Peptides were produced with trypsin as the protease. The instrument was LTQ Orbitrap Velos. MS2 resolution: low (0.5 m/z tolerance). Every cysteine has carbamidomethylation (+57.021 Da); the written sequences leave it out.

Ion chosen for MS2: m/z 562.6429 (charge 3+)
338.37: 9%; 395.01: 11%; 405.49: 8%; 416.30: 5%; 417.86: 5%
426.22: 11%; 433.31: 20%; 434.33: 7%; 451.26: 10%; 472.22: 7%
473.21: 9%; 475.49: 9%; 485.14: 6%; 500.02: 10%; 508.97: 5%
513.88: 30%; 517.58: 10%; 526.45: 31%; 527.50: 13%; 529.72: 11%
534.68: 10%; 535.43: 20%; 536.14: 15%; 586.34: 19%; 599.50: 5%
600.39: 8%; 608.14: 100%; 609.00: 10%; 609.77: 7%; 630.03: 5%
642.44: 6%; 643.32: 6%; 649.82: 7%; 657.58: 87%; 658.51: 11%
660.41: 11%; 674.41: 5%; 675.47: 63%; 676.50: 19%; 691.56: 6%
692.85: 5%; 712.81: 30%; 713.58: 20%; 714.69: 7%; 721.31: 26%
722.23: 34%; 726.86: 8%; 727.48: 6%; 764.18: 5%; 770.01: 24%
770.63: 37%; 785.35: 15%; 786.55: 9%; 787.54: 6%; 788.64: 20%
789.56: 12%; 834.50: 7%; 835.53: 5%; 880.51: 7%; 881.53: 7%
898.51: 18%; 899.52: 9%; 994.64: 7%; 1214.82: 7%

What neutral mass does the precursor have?
Multiplying (m/z − 1.00728) by 3 gives a neutral mass of 1684.907 Da.

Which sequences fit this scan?
M[+15.9949]PQVPTDLLLETGKK (confident, 99%)

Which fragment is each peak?
y4 433.31
y6 675.47
y6^2 338.37
y7 788.64
y7^2 395.01
y8^2 451.26
y9^2 508.97
y11 1214.82
y11^2 608.14
y12^2 657.58
y13^2 721.31
y14^2 770.01
y14^3 513.88
b4 472.22
b7 785.35
b8 898.51
b14^2 770.63
y4-NH3 416.30
y9-H2O^2 500.02
b8-H2O 880.51
y4 isotope 434.33
y6 isotope 676.50
y7 isotope 789.56
b8 isotope 899.52

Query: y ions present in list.
y4, y6, y7, y8, y9, y11, y12, y13 and y14.

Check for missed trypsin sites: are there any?
1, located after K14.

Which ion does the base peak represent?
That peak, m/z 608.14, is y11^2: the last 11 residues (PTDLLLETGKK), charge 2+.

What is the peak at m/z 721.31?
The identity of the m/z 721.31 peak is y13^2: the last 13 residues (QVPTDLLLETGKK), charge 2+.